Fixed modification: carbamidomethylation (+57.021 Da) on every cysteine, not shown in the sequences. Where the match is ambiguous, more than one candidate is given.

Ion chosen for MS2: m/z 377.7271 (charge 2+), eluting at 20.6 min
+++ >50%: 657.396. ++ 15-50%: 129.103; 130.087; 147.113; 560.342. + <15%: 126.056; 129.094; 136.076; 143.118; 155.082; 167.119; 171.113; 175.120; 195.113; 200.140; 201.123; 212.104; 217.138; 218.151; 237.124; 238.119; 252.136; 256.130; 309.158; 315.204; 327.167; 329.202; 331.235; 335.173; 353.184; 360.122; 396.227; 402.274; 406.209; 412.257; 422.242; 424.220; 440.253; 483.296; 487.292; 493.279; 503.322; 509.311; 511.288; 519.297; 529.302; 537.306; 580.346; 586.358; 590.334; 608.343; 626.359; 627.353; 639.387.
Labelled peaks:
129.10: y1-H2O
130.09: y1-NH3
147.11: y1
155.08: internal PG
167.12: a2
195.11: b2
200.14: y2-H2O
201.12: y2-NH3
218.15: y2
238.12: internal PGT-H2O
252.14: b3
256.13: internal PGT
327.17: internal PGTA
329.20: y7++
331.24: y3
335.17: b4-H2O
353.18: b4
396.23: a5
402.27: y4
406.21: b5-H2O
424.22: b5
440.25: internal PGTAL
503.32: y5
509.31: a6
511.29: internal PGTALA
519.30: b6-H2O
537.31: b6
560.34: y6
580.35: a7
590.33: b7-H2O
608.34: b7
639.39: y7-H2O
657.40: y7
Rank 1: PPGTALAK [near certain]
Modified residues: none
Chemical formula: C34H59N9O10
Calculated mass: 753.4385 Da
Precursor mass error: +1.5 ppm
Explained intensity: 83%
Protein match: Mediator of RNA polymerase II transcription subunit 24 (MED24, O75448)
Measured neutral mass: 753.440 Da
Residues whose order the peaks leave open: none

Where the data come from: The sample was obtained from Homo sapiens. Fragmentation used: HCD.